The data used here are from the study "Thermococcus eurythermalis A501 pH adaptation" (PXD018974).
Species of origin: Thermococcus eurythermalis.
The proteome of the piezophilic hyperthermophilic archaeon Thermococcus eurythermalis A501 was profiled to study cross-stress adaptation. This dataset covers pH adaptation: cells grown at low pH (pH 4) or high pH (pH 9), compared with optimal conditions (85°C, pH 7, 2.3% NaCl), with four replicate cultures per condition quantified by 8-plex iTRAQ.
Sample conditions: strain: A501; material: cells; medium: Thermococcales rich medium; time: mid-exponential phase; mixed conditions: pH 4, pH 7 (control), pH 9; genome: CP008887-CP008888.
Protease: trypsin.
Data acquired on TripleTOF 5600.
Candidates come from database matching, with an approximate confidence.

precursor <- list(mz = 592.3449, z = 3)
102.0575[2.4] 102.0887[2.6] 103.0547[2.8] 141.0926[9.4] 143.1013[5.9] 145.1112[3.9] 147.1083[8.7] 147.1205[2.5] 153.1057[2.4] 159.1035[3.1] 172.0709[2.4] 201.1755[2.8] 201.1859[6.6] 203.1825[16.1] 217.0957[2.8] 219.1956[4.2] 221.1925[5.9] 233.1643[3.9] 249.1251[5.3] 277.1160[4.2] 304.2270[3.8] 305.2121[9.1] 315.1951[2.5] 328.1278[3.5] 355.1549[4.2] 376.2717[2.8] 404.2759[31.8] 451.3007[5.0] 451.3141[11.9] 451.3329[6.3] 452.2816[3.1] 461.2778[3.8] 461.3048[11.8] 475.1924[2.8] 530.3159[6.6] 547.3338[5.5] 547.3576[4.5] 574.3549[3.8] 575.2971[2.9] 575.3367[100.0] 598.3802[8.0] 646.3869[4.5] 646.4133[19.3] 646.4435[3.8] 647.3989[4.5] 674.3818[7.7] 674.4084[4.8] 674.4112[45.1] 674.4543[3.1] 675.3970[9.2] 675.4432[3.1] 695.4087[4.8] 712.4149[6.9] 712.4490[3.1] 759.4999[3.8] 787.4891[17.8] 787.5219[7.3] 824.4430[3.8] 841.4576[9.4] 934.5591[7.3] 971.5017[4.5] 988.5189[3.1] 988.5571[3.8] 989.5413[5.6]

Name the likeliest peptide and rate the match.
(itraq8)-VGNVIFENFK(itraq8), confident, 99%

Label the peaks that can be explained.
575.3367 -> b3 | 674.4112 -> b4 | 404.2759 -> b1 | 646.4133 -> a4 | 787.4891 -> b5 | 451.3141 -> y1 | 461.3048 -> b2 | 841.4576 -> y4 | 305.2121 -> cleaved tag | 598.3802 -> y2 | 934.5591 -> b6 | 712.4149 -> y3 | 249.1251 -> internal FE-CO | 695.4087 -> y3-NH3 | 547.3576 -> a3 | 971.5017 -> y5-NH3 | 277.1160 -> internal FE | 824.4430 -> y4-NH3 | 759.4999 -> a5 | 988.5571 -> y5 | 376.2717 -> a1 | 172.0709 -> internal GN

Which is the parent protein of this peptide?
acetate--CoA ligase (ADP-forming) (TEU_11170, A0A097QWI9), residues 30 to 39.

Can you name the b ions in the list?
b1, b2, b3, b4, b5 and b6.

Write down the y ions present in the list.
y1, y2, y3, y4 and y5.

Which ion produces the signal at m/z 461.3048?
The m/z 461.3048 peak is b2, meaning the first 2 residues (VG), charge 1+.